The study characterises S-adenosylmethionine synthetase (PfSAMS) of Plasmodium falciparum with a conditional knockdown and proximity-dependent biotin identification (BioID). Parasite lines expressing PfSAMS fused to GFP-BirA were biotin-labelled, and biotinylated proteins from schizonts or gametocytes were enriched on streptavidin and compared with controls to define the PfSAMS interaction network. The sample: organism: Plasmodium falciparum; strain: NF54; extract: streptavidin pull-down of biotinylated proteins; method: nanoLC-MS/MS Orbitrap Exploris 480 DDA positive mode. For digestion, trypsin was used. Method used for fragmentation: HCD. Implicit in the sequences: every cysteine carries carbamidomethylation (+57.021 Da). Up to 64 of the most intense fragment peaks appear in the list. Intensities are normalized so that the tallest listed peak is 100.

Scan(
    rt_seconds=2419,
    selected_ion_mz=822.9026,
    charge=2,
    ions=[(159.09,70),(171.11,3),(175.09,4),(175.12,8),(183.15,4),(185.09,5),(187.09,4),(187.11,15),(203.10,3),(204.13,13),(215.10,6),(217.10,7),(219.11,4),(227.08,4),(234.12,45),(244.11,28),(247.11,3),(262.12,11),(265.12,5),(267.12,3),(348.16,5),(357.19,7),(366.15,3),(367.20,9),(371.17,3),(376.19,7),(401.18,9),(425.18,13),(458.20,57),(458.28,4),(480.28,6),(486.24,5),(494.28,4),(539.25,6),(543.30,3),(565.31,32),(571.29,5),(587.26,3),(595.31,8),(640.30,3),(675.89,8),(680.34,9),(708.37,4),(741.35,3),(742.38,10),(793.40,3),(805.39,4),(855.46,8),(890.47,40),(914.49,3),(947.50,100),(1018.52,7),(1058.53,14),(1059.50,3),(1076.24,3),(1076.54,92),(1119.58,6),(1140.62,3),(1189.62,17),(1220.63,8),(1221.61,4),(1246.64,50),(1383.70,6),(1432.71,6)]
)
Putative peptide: NFYTTYIFDIYGK
Confidence in the match: 99%
Competing matches: none
PTMs: none
Monoisotopic mass: 1643.7872 Da
Precursor error: +2.1 ppm
Share of listed intensity explained: 24%
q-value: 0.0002
Measured neutral mass: 1643.791 Da
Order not fixed by the main ion series: N1-F2, G12-K13
Marked peaks: 204.13 y2 | 367.20 y3 | 480.28 y4 | 595.31 y5 | 742.38 y6 | 855.46 y7 | 1018.52 y8 | 1119.58 y9 | 1220.63 y10 | 1383.70 y11 | 262.12 b2 | 425.18 b3 | 187.11 y2-17 | 244.11 b2-18 | 234.12 a2 | 376.19 internal IFD | 539.25 internal YIFD